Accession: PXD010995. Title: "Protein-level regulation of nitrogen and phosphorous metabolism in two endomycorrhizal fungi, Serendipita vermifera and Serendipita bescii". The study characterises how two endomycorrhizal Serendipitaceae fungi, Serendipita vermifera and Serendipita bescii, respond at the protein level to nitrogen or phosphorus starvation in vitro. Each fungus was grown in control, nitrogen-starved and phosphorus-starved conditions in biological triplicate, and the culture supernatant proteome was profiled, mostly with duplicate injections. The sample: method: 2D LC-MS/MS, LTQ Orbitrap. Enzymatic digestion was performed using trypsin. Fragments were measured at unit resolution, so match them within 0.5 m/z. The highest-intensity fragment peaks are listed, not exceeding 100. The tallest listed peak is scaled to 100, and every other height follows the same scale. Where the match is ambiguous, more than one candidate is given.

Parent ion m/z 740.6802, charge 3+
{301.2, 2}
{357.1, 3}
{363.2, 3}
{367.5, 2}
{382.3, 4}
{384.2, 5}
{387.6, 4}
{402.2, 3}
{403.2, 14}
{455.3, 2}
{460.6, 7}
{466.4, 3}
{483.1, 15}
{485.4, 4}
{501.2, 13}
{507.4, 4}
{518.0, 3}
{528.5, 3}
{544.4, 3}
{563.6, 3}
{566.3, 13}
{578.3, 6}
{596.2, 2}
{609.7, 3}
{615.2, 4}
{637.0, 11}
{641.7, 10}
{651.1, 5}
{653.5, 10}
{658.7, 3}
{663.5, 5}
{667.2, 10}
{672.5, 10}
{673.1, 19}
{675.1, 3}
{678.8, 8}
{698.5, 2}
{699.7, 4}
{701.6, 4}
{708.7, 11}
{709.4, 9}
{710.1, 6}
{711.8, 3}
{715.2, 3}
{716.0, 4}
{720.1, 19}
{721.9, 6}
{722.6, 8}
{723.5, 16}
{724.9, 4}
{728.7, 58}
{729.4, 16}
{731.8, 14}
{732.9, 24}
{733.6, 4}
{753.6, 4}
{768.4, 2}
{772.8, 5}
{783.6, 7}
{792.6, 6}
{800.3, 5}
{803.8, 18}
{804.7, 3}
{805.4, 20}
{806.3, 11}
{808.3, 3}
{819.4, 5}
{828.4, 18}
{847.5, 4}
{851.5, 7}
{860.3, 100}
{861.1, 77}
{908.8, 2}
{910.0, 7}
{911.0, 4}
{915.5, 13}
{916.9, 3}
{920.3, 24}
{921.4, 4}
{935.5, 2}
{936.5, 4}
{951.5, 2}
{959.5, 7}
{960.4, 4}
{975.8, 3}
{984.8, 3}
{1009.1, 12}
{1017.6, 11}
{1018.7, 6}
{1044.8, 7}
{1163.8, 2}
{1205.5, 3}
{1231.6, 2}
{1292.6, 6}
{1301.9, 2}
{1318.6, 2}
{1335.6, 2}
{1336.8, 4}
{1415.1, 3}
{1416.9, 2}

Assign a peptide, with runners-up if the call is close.
DANTVLTSIHTFDPAAGC(cam)DSK
Chance of being right: 0.99
Alternatives: nothing close

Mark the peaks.
860.3 is y16^2+; 920.3 is y9; 805.4 is y8; 803.8 is y15^2+; 828.4 is b16^2+; 483.1 is b5-H2O; 403.2 is y8^2+; 501.2 is b5; 566.3 is y5; 915.5 is b9; 708.7 is b13^2+; 806.3 is y8 isotope; 1017.6 is y19^2+; 653.5 is y12^2+; 910.0 is y17^2+; 792.6 is b15^2+; 921.4 is y9 isotope; 936.5 is b18^2+; 715.2 is b7; 402.2 is b4; 301.2 is b3

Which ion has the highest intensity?
m/z 860.3 = y16^2+; the last 16 residues (LTSIHTFDPAAGCDSK), charge 2+.